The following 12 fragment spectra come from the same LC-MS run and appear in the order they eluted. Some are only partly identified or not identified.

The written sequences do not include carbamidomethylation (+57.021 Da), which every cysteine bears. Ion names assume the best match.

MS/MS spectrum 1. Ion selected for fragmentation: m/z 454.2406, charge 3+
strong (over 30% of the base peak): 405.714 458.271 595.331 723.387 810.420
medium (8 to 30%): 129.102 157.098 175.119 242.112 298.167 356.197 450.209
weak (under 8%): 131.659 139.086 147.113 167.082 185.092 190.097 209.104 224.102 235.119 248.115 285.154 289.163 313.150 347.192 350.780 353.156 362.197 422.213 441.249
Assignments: none
Leading candidate: no reliable match

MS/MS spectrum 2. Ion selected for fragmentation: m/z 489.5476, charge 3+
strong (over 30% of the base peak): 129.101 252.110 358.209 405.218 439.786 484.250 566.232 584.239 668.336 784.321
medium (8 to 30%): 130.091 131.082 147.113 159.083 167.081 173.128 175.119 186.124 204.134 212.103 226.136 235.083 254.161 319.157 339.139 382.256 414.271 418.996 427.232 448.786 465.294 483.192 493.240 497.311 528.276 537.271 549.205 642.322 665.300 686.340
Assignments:
147.113,y1 +K
131.082,y2²⁺ +N
358.209,y3 +P
784.321,y7
252.110,b2 +NH
339.139,b3 +S
483.192,b5 +SG
584.239,b6 +T
129.101,y1-H2O
427.232,y4-H3PO4
528.276,y5-H3PO4
686.340,y7-H3PO4
235.083,b2-NH3
566.232,b6-H2O
665.300,b7-H2O
Leading candidate: NHSSGTVSATS[Phospho]PNK (0.90) or NHSSGTVSAT[Phospho]SPNK (0.05)
The peaks do not settle the modification site.
Elemental formula: C55H92N19O26P; Matched intensity: 46%

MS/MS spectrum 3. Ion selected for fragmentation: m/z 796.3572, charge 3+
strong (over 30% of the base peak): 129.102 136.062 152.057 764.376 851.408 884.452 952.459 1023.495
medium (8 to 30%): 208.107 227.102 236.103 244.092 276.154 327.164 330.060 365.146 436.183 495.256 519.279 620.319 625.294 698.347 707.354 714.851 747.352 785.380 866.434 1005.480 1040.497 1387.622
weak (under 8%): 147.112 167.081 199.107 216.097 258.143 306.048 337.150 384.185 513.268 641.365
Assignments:
147.112,y1 +K
276.154,y2 +E
519.279,y5 +GSV
620.319,y6 +T
707.354,y7 +S
764.376,y8 +G
851.408,y9 +S
952.459,y10 +T
1023.495,y11 +A
625.294,y13²⁺ +PE
244.092,b2 +NE
698.347,b6
785.380,b7 +S
884.452,b8 +V
129.102,y1-H2O
258.143,y2-H2O
747.352,y8-NH3
1005.480,y11-H2O
384.185,b7-H2O²⁺
866.434,b8-H2O
1040.497,b10-H3PO4
216.097,a2
199.107,int. PT
227.102,int. PE
327.164,int. PTQ
513.268,int. PTQSV
Leading candidate: NEKPTQSVSS[Phospho]PEATSGSTGSVEK (0.70) or NEKPTQSVS[Phospho]SPEATSGSTGSVEK (0.25)
The peaks do not settle the modification site.

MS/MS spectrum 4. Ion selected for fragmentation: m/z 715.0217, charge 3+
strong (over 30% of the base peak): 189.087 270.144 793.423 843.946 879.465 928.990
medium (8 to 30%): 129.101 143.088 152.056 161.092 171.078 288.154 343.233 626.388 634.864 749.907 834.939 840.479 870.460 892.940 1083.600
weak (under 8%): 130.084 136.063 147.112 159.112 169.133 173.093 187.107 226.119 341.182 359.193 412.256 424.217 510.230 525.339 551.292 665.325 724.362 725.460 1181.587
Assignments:
147.112,y1 +K
343.233,y3 +PV
510.230,y4 +S[Phospho]
724.362,y6 +TL
1181.587,y10
892.940,y16²⁺
189.087,b2 +TS
288.154,b3 +V
359.193,b4 +A
129.101,y1-H2O
130.084,y1-NH3
412.256,y4-H3PO4
525.339,y5-H3PO4
626.388,y6-H3PO4
725.460,y7-H3PO4
840.479,y8-H3PO4
1083.600,y10-H3PO4
634.864,y12-H3PO4²⁺
749.907,y14-H3PO4²⁺
793.423,y15-H3PO4²⁺
843.946,y16-H3PO4²⁺
879.465,y17-H3PO4²⁺
171.078,b2-H2O
270.144,b3-H2O
341.182,b4-H2O
161.092,a2
159.112,int. SV-CO
173.093,int. AT
187.107,int. SV
Leading candidate: TSVATSTEGKDKDVTLS[Phospho]PVK (0.99)
Elemental formula: C87H152N23O37P; Matched intensity: 80%

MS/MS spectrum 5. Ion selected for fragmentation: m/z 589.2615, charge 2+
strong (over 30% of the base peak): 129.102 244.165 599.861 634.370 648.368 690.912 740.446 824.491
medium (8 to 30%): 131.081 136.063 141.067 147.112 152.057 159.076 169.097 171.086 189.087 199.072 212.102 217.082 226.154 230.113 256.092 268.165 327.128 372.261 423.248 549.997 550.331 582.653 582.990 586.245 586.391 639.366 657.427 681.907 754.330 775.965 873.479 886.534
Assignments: none
Leading candidate: none found

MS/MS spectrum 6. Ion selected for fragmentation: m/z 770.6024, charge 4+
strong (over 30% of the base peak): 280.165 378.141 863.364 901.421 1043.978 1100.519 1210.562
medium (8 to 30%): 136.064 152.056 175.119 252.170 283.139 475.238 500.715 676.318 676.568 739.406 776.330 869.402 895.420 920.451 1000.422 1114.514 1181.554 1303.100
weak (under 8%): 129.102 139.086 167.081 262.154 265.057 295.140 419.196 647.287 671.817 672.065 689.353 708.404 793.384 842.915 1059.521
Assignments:
175.119,y1 +R
475.238,y3 +YH
647.287,y5 +GD
776.330,y6 +E
863.364,y7 +S
1000.422,y8 +H
500.715,y8²⁺
1043.978,y19²⁺
1100.519,y20²⁺ +L
1210.562,y22²⁺ +GY
901.421,y25³⁺ +PGQ
676.318,y25⁴⁺
265.057,b2 +S[Phospho]P
378.141,b3 +I
167.081,b2-H3PO4
280.165,b3-H3PO4
283.139,int. PGQ
676.568,y25⁴⁺ 13C
Leading candidate: S[Phospho]PIPGQGYLGTERPSSVSSVHSEGDYHR (0.90)
Elemental formula: C128H196N39O48P; Matched intensity: 73%

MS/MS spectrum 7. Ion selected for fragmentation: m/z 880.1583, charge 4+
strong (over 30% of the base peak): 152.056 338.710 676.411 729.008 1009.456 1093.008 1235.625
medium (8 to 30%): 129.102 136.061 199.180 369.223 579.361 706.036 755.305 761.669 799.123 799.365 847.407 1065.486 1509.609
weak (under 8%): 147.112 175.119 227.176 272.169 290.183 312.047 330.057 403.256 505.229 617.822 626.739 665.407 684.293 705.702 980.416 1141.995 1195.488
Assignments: none
Leading candidate: unassigned

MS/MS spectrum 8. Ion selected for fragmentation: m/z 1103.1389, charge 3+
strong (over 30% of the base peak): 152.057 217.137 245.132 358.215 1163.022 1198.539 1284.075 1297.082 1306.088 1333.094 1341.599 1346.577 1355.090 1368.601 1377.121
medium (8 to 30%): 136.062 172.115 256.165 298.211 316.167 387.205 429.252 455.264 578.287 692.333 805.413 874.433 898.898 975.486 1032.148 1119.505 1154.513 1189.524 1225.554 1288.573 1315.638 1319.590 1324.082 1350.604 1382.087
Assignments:
578.287,y6
692.333,y7 +N
805.413,y8 +L
245.132,b2 +ML
358.215,b3 +L
429.252,b4 +A
898.898,b18²⁺
874.433,y9-H3PO4
975.486,y10-H3PO4
1154.513,y11-H2O
1119.505,b23-H3PO4²⁺
217.137,a2
256.165,int. LAA
298.211,int. LLA
Leading candidate: MLLAAGSAASGNNHRDDDTAS[Phospho]VTS[Phospho]LNSSATGR (0.55) or MLLAAGSAASGNNHRDDDT[Phospho]ASVTS[Phospho]LNSSATGR (0.15) or MLLAAGSAASGNNHRDDDTASVT[Phospho]S[Phospho]LNSSATGR (0.15) or none of these (0.15)
The peaks do not settle the modification site.

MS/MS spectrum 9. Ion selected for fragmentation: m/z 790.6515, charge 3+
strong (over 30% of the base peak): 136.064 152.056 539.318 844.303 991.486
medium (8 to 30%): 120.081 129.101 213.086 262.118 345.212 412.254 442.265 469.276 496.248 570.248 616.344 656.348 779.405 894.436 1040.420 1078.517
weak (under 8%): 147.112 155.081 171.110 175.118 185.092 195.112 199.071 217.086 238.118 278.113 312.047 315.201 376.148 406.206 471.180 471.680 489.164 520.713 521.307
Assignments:
147.112,y1 +K
315.201,y3 +PA
412.254,y4 +P
469.276,y5 +G
616.344,y6 +F
779.405,y7 +Y
894.436,y8 +D
991.486,y9 +P
496.248,y9²⁺
1078.517,y10 +S
262.118,b2 +FN
129.101,y1-H2O
376.148,int. PDY
120.081,imm F
Leading candidate: FNS[Phospho]ESESGSEASSPDYFGPPAK (0.25) or FNSES[Phospho]ESGSEASSPDYFGPPAK (0.20) or FNSESES[Phospho]GSEASSPDYFGPPAK (0.15) or FNSESESGS[Phospho]EASSPDYFGPPAK (0.15) or none of these (0.25)
The peaks do not settle the modification site.

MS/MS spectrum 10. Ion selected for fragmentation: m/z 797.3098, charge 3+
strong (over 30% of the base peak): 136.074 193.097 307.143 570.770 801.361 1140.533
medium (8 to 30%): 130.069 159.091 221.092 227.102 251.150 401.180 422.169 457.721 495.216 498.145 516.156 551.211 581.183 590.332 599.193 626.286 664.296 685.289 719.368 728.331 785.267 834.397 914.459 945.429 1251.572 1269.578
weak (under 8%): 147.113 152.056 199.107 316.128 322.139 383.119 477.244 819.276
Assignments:
147.113,y1 +K
307.143,y2 +C
422.169,y3 +D
551.211,y4 +E
664.296,y5 +L
801.361,y6 +H
401.180,y6²⁺
457.721,y7²⁺ +I
1140.533,y9 +PE
570.770,y9²⁺
1269.578,y10 +E
728.331,y11²⁺ +W
221.092,b2 +GY
322.139,b3 +T
1251.572,y10-H2O
626.286,y10-H2O²⁺
193.097,a2
199.107,int. EP-CO
227.102,int. EP
251.150,int. IH
316.128,int. WE
477.244,int. PEIH
495.216,int. HLED
590.332,int. PEIHL
719.368,int. PEIHLE
136.074,imm Y
159.091,imm W
Leading candidate: GYTS[Phospho]DDDTWEPEIHLEDCK (0.80) or GYTSDDDT[Phospho]WEPEIHLEDCK (0.10) or GYT[Phospho]SDDDTWEPEIHLEDCK (0.05)
The peaks do not settle the modification site.

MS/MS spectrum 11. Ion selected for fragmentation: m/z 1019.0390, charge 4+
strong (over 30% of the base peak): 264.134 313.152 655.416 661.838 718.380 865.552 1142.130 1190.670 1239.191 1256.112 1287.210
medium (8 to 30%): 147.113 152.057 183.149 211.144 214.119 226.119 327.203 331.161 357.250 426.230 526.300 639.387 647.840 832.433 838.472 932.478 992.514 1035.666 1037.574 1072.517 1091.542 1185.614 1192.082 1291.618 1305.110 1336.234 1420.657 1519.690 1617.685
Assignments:
147.113,y1 +K
655.416,y6
865.552,y8 +PL
1035.666,y10 +GL
1142.130,y21²⁺
1190.670,y22²⁺ +P
1239.191,y23²⁺ +P
1336.234,y25²⁺ +PP
214.119,b3 +AAA
327.203,b4 +L
526.300,b6 +QA
639.387,b7 +L
838.472,b9 +QA
1037.574,b11 +QA
183.149,int. PL-CO
211.144,int. PL
Leading candidate: AAALQALQAQAPTS[Phospho]PPPPPPPLKAEQEEEGLPLPLANIK (0.80) or AAALQALQAQAPT[Phospho]SPPPPPPPLKAEQEEEGLPLPLANIK (0.10)
The peaks do not settle the modification site.

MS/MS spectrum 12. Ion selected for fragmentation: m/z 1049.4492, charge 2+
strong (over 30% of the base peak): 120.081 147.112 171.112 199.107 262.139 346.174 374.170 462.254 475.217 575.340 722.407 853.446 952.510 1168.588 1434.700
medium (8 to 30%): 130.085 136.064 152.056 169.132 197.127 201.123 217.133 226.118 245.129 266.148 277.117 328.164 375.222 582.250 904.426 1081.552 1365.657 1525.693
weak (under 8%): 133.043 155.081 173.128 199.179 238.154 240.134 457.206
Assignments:
147.112,y1 +K
262.139,y2 +D
375.222,y3 +L
462.254,y4 +S
575.340,y5 +L
722.407,y6 +F
853.446,y7 +M
952.510,y8 +V
1081.552,y9 +E
1168.588,y10 +S
199.107,b2 +TP
346.174,b3 +F
475.217,b4 +E
130.085,y1-NH3
1365.657,y12-H3PO4
1525.693,y13-H3PO4
328.164,b3-H2O
457.206,b4-H2O
171.112,a2
173.128,int. LS-CO
201.123,int. LS
217.133,int. PF-CO
245.129,int. PF
277.117,int. FE
374.170,int. PFE
120.081,imm F
133.043,imm C(cam)
Leading candidate: TPFECS[Phospho]QSEVMFLSLDK (0.98)
Elemental formula: C88H137N20O33PS2; Matched intensity: 85%

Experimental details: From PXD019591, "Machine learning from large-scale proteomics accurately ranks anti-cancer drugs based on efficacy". In terms of species, the sample is from Homo sapiens. Sample conditions: material: cancer cell line. Proteins were cut into peptides with trypsin. The instrument was Q Exactive Plus.